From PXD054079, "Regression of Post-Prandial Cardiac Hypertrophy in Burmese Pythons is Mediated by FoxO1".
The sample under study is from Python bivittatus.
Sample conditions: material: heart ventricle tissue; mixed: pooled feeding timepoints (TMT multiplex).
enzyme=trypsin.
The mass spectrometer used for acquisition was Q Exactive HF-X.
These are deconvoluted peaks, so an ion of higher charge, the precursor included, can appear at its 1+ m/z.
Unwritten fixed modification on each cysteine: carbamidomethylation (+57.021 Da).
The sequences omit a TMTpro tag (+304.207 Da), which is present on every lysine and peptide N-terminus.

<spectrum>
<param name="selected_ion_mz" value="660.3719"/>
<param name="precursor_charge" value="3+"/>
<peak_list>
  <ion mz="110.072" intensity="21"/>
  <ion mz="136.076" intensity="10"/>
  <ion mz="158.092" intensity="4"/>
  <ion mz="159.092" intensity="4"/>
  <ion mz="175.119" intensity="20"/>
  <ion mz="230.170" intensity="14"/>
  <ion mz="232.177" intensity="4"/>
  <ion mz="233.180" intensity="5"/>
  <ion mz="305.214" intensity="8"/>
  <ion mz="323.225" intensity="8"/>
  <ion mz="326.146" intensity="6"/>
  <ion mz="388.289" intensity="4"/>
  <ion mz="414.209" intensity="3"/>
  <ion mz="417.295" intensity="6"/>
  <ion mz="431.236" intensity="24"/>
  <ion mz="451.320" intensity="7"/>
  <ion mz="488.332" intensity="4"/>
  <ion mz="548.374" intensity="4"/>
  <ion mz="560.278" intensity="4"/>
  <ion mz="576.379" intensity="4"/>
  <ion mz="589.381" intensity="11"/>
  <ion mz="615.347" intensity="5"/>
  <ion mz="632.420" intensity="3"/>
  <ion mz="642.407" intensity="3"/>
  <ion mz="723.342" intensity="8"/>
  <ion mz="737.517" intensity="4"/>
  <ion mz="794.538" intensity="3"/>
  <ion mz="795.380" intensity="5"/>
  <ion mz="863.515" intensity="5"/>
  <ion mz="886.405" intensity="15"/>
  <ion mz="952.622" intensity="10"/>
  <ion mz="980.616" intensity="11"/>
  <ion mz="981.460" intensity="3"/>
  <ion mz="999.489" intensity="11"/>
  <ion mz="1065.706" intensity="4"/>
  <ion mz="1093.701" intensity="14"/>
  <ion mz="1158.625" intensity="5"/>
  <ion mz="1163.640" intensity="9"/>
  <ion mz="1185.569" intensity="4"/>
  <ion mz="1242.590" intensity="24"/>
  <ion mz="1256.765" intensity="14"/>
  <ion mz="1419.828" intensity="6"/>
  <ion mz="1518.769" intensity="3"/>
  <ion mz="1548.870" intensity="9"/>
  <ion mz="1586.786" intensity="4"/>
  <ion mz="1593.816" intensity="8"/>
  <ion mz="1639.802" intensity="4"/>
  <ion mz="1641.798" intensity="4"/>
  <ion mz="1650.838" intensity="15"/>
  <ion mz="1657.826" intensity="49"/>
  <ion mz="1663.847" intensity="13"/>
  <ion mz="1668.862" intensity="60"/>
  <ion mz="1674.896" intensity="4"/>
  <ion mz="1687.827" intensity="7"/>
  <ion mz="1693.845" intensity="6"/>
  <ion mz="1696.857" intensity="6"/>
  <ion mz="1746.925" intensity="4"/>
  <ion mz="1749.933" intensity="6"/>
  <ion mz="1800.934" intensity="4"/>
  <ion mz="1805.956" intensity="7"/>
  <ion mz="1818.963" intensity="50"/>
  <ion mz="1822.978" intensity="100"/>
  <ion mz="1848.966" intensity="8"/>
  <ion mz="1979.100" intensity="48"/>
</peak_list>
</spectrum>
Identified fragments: 1979.100 = parent; 431.236 = y4; 1242.590 = y10; 175.119 = y1; 886.405 = y7; 1256.765 = b5; 1093.701 = b4; 999.489 = y8; 980.616 = b3; 136.076 = immonium Y; 952.622 = a3; 1548.870 = b7; 723.342 = y6; 305.214 = whole tag; 1419.828 = b6; 159.092 = immonium W; 158.092 = y1-NH3; 1185.569 = y9; 1065.706 = a4; 737.517 = b1; 560.278 = y5; 794.538 = b2; 414.209 = y4-NH3
Peptide: KGWLYYEAGQR
Probability: 99%
Competing matches: -
Intensity explained: 34%; Cleavages seen: 8 of 10; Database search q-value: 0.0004; From protein: Plectin isoform X1 (LOC103048428, A0A9F3QTW4); Location: 4385-4395; Protein's organism: Python bivittatus